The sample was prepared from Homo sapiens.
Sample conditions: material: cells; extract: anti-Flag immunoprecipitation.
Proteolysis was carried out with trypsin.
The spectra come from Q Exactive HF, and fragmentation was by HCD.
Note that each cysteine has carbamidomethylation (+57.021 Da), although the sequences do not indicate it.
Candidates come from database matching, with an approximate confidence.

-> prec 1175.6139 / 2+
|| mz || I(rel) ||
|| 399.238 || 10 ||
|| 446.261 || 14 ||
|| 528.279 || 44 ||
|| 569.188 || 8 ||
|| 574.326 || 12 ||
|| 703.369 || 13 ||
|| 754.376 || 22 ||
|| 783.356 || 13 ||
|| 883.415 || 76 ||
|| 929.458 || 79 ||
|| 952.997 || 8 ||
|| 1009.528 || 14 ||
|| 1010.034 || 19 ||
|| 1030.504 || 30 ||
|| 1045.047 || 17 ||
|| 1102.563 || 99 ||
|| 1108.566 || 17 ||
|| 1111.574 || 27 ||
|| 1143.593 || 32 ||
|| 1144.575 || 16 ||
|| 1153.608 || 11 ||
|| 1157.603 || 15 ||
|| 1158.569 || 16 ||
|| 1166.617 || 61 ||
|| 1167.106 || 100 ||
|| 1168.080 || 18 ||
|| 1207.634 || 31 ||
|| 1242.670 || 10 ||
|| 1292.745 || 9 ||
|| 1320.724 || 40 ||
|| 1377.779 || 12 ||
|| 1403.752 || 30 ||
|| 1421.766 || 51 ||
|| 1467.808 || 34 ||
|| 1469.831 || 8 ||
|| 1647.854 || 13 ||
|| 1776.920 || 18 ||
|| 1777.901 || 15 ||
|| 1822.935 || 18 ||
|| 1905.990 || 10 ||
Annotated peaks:
  446.261 y(4)
  574.326 y(5) +Q
  703.369 y(6) +E
  929.458 y(8) +PE
  1030.504 y(9) +T
  1143.593 y(10) +L
  1242.670 y(11) +V
  1467.808 y(13) +PK
  1822.935 y(16) +PEE
  399.238 b(3) +RLE
  528.279 b(4) +E
  754.376 b(6) +PE
  883.415 b(7) +E
  1108.566 b(9) +PK
  1207.634 b(10) +V
  1320.724 b(11) +L
  1421.766 b(12) +T
  1647.854 b(14) +PE
  1776.920 b(15) +E
  952.997 b(16) 2+ +Q
  1009.528 b(17) 2+ +L
  1045.047 b(18) 2+ +A
  1102.563 b(19) 2+ +D
  1403.752 b(12)-H2O
  1166.617 p-H2O 2+
  1167.106 p-NH3 2+
  1010.034 b(17) 2+ isotope
Peptide matches:
- RLEEPEEPKVLTPEEQLADK, probability 99%
Calculated mass: 2349.2064 Da
Error: +2.9 ppm
Explained intensity: 84%
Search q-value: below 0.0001
Organism: Homo sapiens
Measured neutral mass: 2349.213 Da
Order not shown by the fragments: R1-E3, P5-E6, P8-K9, P13-E14